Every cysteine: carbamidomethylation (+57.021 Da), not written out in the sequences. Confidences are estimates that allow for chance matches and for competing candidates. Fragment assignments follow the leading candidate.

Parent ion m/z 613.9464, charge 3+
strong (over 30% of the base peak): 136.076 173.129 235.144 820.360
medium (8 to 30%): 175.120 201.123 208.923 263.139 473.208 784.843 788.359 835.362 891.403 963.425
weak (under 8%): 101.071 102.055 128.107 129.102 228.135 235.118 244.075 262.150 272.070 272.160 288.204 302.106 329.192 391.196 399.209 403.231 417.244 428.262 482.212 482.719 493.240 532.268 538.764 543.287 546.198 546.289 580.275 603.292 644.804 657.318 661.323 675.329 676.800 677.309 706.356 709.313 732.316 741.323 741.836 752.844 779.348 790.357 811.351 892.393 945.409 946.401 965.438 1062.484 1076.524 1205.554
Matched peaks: y1 +R at 175.12 | y3 +VE at 403.23 | y4 +E at 532.27 | y5 +E at 661.32 | y6 +E at 790.36 | y7 +T at 891.40 | y9 +GK at 1076.52 | y9²⁺ at 538.76 | y10 +E at 1205.55 | y10²⁺ at 603.29 | y11²⁺ +M[Oxidation] at 676.80 | y12²⁺ +E at 741.32 | y13²⁺ +S at 784.84 | y14²⁺ +A at 820.36 | b2 +SI at 201.12 | b3 +A at 272.16 | y11-CH4SO²⁺ at 644.80 | y12-H2O²⁺ at 732.32 | y13-CH4SO²⁺ at 752.84 | y14-CH4SO²⁺ at 788.36 | y14-H2O²⁺ at 811.35 | a2 at 173.13 | immonium E at 102.06
Interpretation: SIASEM[Oxidation]EGKTEEEVER
Assignment confidence: 99%
Lower-ranked matches: nothing close
Modifications: oxidation on M6 | Theoretical neutral mass: 1838.8204 Da | Bond coverage: 12 of 15
Probable second peptide in the scan: YVQCEEELR (2+), giving b2 at 263.14 | y2 at 288.20 | b3 at 391.20 | y3 at 417.24 | y4 at 546.29 | y5 at 675.33 | y6 at 835.36 | y7 at 963.43 | y8 at 1062.48

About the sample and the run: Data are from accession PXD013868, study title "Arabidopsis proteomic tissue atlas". Biological source: Arabidopsis thaliana. Recorded for this sample: strain: Columbia-0; genotype: wild type. The sample was digested using trypsin. Tandem mass spectra were obtained on Q Exactive HF by means of HCD fragmentation.